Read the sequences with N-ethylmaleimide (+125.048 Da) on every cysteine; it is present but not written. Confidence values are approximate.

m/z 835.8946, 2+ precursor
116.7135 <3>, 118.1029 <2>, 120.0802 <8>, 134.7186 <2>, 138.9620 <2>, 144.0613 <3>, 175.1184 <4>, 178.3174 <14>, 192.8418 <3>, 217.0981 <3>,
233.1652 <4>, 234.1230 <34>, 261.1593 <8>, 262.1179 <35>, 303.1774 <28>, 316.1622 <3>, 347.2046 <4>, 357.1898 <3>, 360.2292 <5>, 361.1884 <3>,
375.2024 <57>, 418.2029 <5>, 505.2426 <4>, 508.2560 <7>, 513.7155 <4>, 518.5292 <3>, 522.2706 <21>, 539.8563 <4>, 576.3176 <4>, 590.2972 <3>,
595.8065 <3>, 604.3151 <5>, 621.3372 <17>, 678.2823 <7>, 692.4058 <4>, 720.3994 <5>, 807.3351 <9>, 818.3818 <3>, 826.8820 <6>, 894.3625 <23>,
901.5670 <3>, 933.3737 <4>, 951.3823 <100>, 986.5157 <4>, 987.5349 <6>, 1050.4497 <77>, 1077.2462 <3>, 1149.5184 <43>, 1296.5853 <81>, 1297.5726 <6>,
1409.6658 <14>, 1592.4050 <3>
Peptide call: NFIFVVGSEEMDQR - firm
Elemental formula: C73H111N19O24S
Calculated monoisotopic mass: 1669.7770 Da
Mass error: -1.4 ppm
Explained intensity: 86%
Bonds covered: 11 of 13
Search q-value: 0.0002
Specificity: one end was not made by the enzyme
Order taken from the database: N1-F2, E10-M11
Peak assignments: {"Imm-F": 120.0802, "y1": 175.1184, "internal FI-28": 233.1652, "a2": 234.1230, "internal FI": 261.1593, "b2": 262.1179, "y2": 303.1774, "a3": 347.2046, "b3-18": 357.1898, "internal IFV": 360.2292, "b3": 375.2024, "y3": 418.2029, "b4-17": 505.2426, "b4": 522.2706, "b5-17": 604.3151, "b5": 621.3372, "y5": 678.2823, "b6": 720.3994, "y6": 807.3351, "precursor-18^2+": 826.8820, "y7": 894.3625, "y8-18": 933.3737, "y8": 951.3823, "y9": 1050.4497, "y10": 1149.5184, "y11": 1296.5853, "y12": 1409.6658}

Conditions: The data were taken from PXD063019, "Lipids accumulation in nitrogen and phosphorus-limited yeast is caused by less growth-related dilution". Species in the dataset: Yarrowia lipolytica and Rhodotorula toruloides. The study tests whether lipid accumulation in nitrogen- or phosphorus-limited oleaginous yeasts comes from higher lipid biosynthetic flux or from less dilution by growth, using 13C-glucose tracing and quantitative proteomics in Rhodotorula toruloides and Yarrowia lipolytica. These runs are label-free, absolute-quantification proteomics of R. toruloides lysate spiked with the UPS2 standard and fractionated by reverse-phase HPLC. Conditions of this sample: strain: IFO0880; material: cells; method: label-free data-dependent acquisition, Orbitrap Fusion Lumos. Protein digestion was performed with trypsin. Fragmented by HCD.